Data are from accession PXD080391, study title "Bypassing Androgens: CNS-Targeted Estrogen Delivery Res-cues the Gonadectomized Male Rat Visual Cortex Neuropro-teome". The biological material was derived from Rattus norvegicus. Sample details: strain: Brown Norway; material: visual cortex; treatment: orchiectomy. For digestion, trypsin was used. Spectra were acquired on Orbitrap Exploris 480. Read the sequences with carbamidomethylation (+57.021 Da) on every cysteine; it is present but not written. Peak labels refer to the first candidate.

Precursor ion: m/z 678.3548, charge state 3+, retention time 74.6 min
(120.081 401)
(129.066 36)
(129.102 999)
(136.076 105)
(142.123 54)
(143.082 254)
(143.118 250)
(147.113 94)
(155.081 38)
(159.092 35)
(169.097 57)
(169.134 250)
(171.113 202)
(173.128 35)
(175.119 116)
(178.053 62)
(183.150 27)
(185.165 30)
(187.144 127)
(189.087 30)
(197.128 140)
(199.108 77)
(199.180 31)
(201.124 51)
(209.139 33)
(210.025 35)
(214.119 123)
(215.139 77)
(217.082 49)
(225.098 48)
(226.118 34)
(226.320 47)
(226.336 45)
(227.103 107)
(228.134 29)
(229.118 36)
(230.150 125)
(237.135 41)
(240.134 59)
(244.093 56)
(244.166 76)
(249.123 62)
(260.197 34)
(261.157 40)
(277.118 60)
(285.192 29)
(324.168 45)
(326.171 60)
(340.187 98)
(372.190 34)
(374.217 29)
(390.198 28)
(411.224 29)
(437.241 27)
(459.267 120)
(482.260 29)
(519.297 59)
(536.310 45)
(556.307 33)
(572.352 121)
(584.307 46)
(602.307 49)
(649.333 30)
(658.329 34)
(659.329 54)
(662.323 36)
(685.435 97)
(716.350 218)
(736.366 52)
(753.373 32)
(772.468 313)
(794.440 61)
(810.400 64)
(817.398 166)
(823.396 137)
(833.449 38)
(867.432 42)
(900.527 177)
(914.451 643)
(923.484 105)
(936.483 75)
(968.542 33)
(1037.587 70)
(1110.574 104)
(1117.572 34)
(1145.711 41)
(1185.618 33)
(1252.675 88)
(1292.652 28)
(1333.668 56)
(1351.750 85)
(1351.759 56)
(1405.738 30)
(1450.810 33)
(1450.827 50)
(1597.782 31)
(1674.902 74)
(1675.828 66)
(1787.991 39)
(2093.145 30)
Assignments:
y_1	175.119
y_4	374.217
y_6	602.307
y_7	659.329
y_8	716.350
y_9	817.398
y_10	914.451
y_12	1110.574
b_2	171.113
b_7	584.307
b_9	810.400
b_10	923.484
a_2	143.118
a_7	556.307
int AAP	240.134
int N(+0.98)GA	244.093
int PEL	340.187
int APEL	411.224
int PELP	437.241
int PELPV	536.310
Leading candidate: GIVN(+0.98)GAAPELPVPTGGPMAGAR (prob. 90%)
Molecular formula: C88H145N25O28S
Matched intensity: 27%
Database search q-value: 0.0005
Protein's organism: Rattus norvegicus
Order taken from the database: G1-I2, V3-A7, P8-E9, P11-V12, P17-M18, A19-A21